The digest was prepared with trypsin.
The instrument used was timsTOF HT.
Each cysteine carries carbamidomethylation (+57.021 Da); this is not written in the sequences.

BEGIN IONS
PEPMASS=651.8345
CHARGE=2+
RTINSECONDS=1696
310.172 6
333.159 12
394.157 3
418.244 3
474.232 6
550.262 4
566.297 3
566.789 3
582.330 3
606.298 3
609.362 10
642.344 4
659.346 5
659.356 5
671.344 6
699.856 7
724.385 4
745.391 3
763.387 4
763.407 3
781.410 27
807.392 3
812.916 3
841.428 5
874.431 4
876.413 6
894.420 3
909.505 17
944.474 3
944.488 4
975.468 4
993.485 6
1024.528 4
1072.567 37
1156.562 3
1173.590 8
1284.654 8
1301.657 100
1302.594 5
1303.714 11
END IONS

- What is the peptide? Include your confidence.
  1. TEYKGDLSVYK 99%

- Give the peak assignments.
  1072.57 y9, 781.41 y7, 909.51 y8, 609.36 y5, 310.17 y2, 993.49 b9, 876.41 b8-H2O, 975.47 b9-H2O, 724.39 y6, 1156.56 b10, 763.41 y7-H2O, 394.16 b3, 894.42 b8, 807.39 b7

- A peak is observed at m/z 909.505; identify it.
  Assignment for m/z 909.505: y8, i.e. the last 8 residues (KGDLSVYK), charge 1+.

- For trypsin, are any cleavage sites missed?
  Yes, 1: after K4.